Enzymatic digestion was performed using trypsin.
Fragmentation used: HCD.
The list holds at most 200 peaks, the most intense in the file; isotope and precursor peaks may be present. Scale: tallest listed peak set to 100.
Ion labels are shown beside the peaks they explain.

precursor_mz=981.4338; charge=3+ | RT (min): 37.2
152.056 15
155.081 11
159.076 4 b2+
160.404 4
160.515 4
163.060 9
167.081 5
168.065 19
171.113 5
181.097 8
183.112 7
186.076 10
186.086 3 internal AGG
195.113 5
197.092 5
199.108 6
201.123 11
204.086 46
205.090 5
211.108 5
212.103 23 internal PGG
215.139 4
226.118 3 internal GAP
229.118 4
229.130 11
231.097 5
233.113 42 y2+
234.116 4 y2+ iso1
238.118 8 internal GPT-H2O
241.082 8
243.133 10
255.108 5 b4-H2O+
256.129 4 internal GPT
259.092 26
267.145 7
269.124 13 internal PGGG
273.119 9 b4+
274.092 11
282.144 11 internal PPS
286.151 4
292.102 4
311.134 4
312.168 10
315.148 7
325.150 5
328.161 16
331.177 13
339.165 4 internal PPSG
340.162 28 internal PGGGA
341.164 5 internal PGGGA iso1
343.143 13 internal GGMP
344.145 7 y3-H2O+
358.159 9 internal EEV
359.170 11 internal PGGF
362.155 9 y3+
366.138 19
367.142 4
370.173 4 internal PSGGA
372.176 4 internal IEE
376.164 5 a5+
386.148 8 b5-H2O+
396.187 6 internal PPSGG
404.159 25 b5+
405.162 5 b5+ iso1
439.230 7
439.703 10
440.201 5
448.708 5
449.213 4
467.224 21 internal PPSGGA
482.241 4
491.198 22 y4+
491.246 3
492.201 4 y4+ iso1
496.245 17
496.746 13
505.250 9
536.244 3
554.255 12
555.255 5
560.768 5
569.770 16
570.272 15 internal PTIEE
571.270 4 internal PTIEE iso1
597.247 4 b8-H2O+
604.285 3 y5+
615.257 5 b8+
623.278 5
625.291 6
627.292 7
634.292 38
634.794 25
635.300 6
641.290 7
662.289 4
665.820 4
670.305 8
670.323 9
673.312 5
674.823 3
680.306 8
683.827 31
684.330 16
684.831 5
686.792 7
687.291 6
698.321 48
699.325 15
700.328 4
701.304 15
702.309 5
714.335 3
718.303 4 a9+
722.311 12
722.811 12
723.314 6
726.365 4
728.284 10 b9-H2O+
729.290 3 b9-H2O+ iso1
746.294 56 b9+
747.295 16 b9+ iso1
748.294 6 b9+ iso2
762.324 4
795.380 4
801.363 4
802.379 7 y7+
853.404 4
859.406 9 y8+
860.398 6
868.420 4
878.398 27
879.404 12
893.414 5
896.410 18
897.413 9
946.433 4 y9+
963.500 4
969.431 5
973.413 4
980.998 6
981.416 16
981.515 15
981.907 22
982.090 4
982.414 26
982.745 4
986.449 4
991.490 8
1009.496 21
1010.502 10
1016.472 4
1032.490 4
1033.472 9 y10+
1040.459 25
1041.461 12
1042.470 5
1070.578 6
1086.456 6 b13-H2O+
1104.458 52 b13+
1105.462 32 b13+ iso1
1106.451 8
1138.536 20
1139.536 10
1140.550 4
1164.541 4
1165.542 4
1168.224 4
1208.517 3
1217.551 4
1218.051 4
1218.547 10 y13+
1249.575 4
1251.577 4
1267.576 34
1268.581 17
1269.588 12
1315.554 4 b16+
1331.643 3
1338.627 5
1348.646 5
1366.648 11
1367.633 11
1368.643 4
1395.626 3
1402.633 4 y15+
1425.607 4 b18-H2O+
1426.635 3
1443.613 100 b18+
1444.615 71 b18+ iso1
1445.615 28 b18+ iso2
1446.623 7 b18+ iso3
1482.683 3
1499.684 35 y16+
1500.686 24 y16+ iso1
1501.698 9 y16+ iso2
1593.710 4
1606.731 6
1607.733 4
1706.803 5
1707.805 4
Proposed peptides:
  SAGGMPGGMPGGFPGGGAPPSGGASSGPTIEEVD (confidence 90%)
PTMs: none
Monoisotopic mass: 2941.2858 Da
Mass error: -2.1 ppm
Matched intensity: 40%
Cleavages seen: 18 of 33
Specificity: one end was not made by the enzyme